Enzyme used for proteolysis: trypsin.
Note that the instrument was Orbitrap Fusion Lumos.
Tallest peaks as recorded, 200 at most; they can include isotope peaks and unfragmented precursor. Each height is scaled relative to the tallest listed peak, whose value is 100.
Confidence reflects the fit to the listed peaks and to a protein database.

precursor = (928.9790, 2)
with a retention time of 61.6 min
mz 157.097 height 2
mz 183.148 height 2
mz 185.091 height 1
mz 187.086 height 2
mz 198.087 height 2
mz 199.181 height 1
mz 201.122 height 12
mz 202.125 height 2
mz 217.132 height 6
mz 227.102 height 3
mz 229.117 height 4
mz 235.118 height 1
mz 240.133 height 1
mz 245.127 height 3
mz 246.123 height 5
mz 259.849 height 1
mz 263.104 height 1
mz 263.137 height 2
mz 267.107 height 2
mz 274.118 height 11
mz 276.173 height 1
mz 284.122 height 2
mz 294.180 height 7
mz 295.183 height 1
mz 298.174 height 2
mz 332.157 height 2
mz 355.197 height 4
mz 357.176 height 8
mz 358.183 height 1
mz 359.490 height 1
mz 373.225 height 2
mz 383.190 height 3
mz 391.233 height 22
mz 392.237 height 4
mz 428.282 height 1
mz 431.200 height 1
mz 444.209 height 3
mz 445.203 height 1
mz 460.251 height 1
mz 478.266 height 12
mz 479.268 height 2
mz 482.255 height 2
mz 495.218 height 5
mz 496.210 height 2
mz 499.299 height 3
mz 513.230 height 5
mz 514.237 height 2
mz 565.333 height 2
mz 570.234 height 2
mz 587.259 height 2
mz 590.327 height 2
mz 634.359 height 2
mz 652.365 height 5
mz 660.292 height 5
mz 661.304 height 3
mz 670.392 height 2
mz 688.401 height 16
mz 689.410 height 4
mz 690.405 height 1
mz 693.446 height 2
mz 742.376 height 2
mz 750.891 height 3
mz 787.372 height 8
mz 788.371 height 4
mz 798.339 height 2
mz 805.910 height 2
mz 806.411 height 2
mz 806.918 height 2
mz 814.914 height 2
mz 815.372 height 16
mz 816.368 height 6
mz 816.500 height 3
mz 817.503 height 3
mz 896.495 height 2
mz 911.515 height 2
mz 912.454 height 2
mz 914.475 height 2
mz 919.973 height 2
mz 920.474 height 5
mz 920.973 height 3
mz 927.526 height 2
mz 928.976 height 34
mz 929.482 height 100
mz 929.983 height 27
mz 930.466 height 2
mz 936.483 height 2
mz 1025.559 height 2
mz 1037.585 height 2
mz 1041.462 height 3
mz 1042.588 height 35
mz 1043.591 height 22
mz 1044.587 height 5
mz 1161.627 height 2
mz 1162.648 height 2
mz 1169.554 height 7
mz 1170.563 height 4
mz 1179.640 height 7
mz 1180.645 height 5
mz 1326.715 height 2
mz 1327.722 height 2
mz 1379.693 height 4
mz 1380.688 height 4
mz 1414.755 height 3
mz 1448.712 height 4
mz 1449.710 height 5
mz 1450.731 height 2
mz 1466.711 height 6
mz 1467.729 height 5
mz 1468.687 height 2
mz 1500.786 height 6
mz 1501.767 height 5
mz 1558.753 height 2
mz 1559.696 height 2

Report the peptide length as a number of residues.
16 residues long.

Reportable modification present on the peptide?
No, there is none to report.

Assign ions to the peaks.
294.180	y2 +FK
391.233	y3 +P
478.266	y4 +S
688.401	y6 +PI
816.500	y7 +K
1042.588	y9 +PE
1179.640	y10 +H
590.327	y10 2+
1326.715	y11 +F
1500.786	y13 +SS
750.891	y13 2+
814.914	y14 2+ +Q
229.117	b2 +DI
357.176	b3 +Q
444.209	b4 +S
815.372	b7 +SFH
1041.462	b9 +PE
1169.554	b10 +K
1379.693	b12 +PI
1466.711	b13 +S
460.251	y4-H2O
670.392	y6-H2O
1025.559	y9-NH3
1161.627	y10-H2O
742.376	y13-NH3 2+
805.910	y14-H2O 2+
806.411	y14-NH3 2+
513.230	b5-H2O
660.292	b6-H2O
798.339	b7-NH3
1448.712	b13-H2O
1449.710	b13-NH3
201.122	a2
787.372	a7
919.973	precursor-H2O 2+
920.474	precursor-NH3 2+
928.976	precursor 2+
157.097	internal SP-CO
185.091	internal SP
217.132	internal PF-CO
227.102	internal PE
235.118	internal HP
245.127	internal PF
298.174	internal PIS
332.157	internal SPF
355.197	internal PEK
565.333	internal PEKPI
652.365	internal PEKPIS
202.125	a2 M+1
295.183	y2 M+1
392.237	y3 M+1
479.268	y4 M+1
514.237	b5-H2O M+1
689.410	y6 M+1
788.371	a7 M+1
806.918	y14-NH3 2+ M+1
816.368	b7 M+1
817.503	y7 M+1
920.973	precursor-NH3 2+ M+1
1043.591	y9 M+1
1044.587	y9 M+2
1170.563	b10 M+1
1180.645	y10 M+1
1327.722	y11 M+1
1380.688	b12 M+1

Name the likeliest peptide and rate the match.
DIQSSFHPEKPISPFK
Estimated confidence: 0.99

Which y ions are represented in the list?
y2, y3, y4, y6, y7, y9, y10, y11, y13 and y14.

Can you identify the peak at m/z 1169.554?
The ion at m/z 1169.554 is b10, corresponding to the first 10 residues (DIQSSFHPEK), charge 1+.